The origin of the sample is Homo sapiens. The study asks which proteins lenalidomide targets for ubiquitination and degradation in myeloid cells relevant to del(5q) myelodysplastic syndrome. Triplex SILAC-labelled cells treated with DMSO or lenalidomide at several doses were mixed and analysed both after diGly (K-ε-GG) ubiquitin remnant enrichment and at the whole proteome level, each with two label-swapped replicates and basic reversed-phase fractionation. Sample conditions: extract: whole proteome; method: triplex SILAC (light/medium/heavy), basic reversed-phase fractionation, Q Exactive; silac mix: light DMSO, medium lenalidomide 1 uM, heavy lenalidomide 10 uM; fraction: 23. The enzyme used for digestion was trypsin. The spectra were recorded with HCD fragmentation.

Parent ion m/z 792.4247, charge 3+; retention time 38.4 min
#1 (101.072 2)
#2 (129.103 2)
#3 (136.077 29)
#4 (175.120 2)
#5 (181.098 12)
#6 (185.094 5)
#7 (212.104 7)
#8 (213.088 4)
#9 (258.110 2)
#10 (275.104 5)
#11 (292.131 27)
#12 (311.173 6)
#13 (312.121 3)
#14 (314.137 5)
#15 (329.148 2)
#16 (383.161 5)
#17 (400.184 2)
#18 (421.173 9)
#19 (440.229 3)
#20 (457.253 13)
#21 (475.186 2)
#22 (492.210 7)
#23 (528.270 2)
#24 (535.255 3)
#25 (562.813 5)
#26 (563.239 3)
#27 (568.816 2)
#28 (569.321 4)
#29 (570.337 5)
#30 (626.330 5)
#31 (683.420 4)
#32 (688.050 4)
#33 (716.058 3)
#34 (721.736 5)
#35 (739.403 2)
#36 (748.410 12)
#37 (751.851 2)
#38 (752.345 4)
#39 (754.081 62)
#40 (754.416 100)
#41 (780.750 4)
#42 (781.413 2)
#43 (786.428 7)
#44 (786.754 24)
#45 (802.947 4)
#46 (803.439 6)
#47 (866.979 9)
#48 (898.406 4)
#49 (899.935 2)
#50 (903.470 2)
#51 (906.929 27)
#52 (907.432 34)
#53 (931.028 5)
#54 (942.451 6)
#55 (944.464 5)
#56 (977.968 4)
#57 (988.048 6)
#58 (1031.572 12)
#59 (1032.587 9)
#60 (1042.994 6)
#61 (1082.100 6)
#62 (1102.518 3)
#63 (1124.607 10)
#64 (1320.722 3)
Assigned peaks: [(175.120, "y1 +R"), (457.253, "y4 +PGQ"), (570.337, "y5 +L"), (683.420, "y6 +L"), (1124.607, "y10"), (562.813, "y10^2"), (1320.722, "y12 +PV"), (802.947, "y14^2 +QR"), (866.979, "y15^2 +Q"), (931.028, "y16^2 +K"), (988.048, "y17^2 +N"), (1031.572, "y18^2 +S"), (688.050, "y18^3"), (1082.100, "y19^2 +T"), (754.081, "y20^3 +P"), (213.088, "b2 +DP"), (314.137, "b3 +T"), (528.270, "b9^2"), (626.330, "b11^2 +PV"), (903.470, "b16^2"), (440.229, "y4-17"), (383.161, "b4-18"), (185.094, "a2"), (786.428, "prec-18^3"), (786.754, "prec-17^3"), (400.184, "int. PTSN"), (101.072, "Imm-Q"), (754.416, "y20^3 M+1")]
Likeliest peptide: DPTSNKQQRPVPESQLLPGQR - 99%
Modifications: none; Formula: C100H167N33O34; Calculated monoisotopic mass: 2374.2353 Da; Matched intensity: 55%; From protein: Tyrosine-protein kinase Lyn (LYN, P07948); Position in protein: 35-55; Protein's organism: Homo sapiens; Residues whose order the peaks leave open: Q8-R9, P10-V11, P12-Q15, P18-Q20